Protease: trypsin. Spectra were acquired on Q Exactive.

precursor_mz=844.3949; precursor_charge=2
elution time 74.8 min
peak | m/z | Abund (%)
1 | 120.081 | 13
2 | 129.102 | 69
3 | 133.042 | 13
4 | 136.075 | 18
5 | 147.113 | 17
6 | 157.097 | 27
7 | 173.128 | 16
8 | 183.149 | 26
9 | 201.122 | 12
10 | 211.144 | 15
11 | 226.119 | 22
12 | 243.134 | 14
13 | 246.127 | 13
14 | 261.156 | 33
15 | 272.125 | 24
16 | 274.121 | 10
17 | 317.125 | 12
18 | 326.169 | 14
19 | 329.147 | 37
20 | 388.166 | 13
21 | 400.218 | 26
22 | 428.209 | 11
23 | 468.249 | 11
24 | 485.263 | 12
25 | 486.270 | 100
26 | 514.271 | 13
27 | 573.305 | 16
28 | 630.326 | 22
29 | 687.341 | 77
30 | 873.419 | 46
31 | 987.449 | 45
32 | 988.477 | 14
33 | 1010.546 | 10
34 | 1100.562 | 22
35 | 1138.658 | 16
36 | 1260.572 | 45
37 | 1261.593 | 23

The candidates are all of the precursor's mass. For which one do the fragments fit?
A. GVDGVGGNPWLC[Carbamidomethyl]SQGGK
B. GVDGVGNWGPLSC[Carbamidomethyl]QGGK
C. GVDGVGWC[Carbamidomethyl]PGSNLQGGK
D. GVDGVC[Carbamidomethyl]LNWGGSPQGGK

GVDGVC[Carbamidomethyl]LNWGGSPQGGK, choice D. b and y ions that find a matching peak: 7 for A, 7 for B, 7 for C and 14 for D.

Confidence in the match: 99%
Interpreted peaks:
147.113 y1
261.156 y3
486.270 y5
573.305 y6
630.326 y7
687.341 y8
873.419 y9
987.449 y10
1100.562 y11
1260.572 y12
157.097 b2
272.125 b3
329.147 b4
428.209 b5
129.102 a2
400.218 a5
226.119 int. PQ
246.127 int. C[Carbamidomethyl]L-CO
274.121 int. C[Carbamidomethyl]L
388.166 int. C[Carbamidomethyl]LN
133.042 immonium C(cam)